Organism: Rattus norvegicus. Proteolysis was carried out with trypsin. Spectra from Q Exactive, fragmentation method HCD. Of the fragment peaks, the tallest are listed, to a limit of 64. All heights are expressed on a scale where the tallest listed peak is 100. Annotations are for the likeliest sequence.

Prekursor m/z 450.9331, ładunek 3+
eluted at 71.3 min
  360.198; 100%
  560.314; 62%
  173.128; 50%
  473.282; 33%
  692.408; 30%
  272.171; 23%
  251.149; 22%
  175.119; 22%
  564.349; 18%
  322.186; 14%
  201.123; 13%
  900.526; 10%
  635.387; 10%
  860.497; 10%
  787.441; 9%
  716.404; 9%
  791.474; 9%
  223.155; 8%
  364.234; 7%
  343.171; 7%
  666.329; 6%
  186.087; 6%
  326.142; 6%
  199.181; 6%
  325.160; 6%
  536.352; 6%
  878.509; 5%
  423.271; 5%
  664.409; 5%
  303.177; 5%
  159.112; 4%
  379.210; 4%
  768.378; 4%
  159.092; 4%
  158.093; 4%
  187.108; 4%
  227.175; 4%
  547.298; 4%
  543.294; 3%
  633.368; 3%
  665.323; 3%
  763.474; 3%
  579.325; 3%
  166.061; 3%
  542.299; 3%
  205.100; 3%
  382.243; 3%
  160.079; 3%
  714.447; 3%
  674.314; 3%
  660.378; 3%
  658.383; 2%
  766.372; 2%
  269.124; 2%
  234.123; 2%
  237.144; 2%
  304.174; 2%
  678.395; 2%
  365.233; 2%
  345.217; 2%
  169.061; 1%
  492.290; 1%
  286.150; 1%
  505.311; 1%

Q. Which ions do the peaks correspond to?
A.
360.20 → y(3)+
560.31 → y(5)+
173.13 → a(2)+
473.28 → y(4)+
692.41 → b(7)+
251.15 → internal IH
175.12 → y(1)+
564.35 → b(5)+
322.19 → internal HLA
201.12 → b(2)+
900.53 → y(9)+
635.39 → b(6)+
860.50 → b(9)-H2O+
787.44 → y(8)+
716.40 → y(7)+
791.47 → b(8)+
223.16 → internal IH-CO
364.23 → internal LIH
343.17 → y(3)-NH3+
186.09 → internal GQ
199.18 → internal LI-CO
536.35 → a(5)+
878.51 → b(9)+
664.41 → a(7)+
303.18 → y(2)+
159.11 → internal VS-CO
379.21 → internal HLAG
158.09 → y(1)-NH3+
187.11 → internal VS
227.18 → internal LI
542.30 → y(5)-H2O+
237.14 → y(4)++
286.15 → y(2)-NH3+

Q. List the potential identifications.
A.
1) SLIHLAGVSLGQR (confidence 99%)

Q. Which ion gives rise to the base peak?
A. Assignment for m/z 360.198: y(3)+, i.e. the last 3 residues (GQR), charge 1+.

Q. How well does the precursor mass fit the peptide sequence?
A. Theoretical m/z 450.9333; mass error -0.3 ppm.